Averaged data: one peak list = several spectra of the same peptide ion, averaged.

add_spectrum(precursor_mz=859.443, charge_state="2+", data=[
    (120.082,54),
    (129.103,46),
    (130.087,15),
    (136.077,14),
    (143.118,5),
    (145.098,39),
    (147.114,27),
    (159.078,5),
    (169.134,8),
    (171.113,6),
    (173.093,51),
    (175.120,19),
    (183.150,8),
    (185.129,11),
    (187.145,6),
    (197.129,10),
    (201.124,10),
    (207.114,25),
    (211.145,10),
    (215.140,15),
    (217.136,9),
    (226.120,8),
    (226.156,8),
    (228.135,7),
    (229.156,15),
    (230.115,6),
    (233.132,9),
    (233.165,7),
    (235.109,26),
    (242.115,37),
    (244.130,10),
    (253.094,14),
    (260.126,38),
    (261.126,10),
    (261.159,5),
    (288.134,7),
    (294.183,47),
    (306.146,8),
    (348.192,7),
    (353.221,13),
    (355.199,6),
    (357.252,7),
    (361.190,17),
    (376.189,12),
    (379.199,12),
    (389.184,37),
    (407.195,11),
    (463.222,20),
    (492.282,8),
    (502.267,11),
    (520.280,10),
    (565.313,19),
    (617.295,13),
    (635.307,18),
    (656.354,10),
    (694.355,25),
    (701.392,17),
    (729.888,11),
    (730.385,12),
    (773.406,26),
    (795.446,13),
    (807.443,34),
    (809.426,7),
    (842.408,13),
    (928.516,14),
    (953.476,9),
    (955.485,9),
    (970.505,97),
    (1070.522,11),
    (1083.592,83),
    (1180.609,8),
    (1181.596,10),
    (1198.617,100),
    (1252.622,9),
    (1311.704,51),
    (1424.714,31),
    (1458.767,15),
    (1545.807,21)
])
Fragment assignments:
120.08,Imm-F
129.10,y1-H2O
130.09,y1-NH3
136.08,Imm-Y
145.10,a2
147.11,y1
159.08,internal AS
173.09,b2
207.11,internal SF-CO
233.17,internal FL-CO
235.11,internal SF
242.12,b3-H2O
260.13,b3
261.13,b3+i
261.16,internal FL
288.13,internal ASF-H2O
294.18,y2
306.15,internal ASF
348.19,internal SFL
376.19,internal FLD
379.20,a4
389.18,b4-H2O
407.20,b4
463.22,internal SFLD
492.28,a5
502.27,b5-H2O
520.28,b5
565.31,y4
617.30,b6-H2O
635.31,b6
656.35,y10²⁺
694.36,y5
729.89,y11²⁺
730.39,b7-H2O
773.41,y12²⁺
807.44,y6
953.48,y7-NH3
970.51,y7
1083.59,y8
1180.61,y9-H2O
1181.60,y9-NH3
1198.62,y9
1311.70,y10
1424.71,b12
1458.77,y11
1545.81,y12
Top candidate: TASFLDIYIERDFK (99%)
Share of listed intensity explained: 78%
From protein: PFL-like enzyme TdcE (tdcE, P42632)
Organism: Escherichia coli

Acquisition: Sample origin: Escherichia coli. Fragmentation was carried out by HCD.